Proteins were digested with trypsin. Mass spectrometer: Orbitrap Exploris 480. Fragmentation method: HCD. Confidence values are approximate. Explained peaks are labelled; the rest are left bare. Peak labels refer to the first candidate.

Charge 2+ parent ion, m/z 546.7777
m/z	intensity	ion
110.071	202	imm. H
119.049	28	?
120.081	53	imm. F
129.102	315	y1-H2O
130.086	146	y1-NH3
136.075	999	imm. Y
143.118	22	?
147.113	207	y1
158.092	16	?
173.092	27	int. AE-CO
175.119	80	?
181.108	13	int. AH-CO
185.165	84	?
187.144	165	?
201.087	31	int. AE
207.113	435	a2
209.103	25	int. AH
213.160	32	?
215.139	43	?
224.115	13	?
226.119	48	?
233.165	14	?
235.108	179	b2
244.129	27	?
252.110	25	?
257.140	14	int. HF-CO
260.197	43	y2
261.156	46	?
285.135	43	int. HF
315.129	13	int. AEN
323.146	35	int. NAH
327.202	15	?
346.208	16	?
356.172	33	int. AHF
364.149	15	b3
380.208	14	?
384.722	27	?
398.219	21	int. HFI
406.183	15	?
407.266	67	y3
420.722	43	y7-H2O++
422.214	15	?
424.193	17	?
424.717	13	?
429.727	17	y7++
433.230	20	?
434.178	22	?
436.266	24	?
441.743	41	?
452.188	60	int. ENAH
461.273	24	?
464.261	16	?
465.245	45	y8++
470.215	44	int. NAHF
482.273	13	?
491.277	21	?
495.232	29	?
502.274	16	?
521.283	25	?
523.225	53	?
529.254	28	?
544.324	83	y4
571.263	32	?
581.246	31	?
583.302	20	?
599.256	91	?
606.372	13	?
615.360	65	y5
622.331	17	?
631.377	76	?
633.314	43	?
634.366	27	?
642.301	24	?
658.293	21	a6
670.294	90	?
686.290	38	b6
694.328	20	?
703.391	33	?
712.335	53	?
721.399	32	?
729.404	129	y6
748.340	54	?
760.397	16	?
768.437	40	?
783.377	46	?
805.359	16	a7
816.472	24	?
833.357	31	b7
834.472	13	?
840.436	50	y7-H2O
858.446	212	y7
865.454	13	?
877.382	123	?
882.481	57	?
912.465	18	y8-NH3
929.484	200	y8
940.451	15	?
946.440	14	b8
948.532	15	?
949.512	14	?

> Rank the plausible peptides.
YAENAHFIK (99%)

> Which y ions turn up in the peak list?
y1, y2, y3, y4, y5, y6, y7 and y8.

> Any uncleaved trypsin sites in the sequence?
There are none.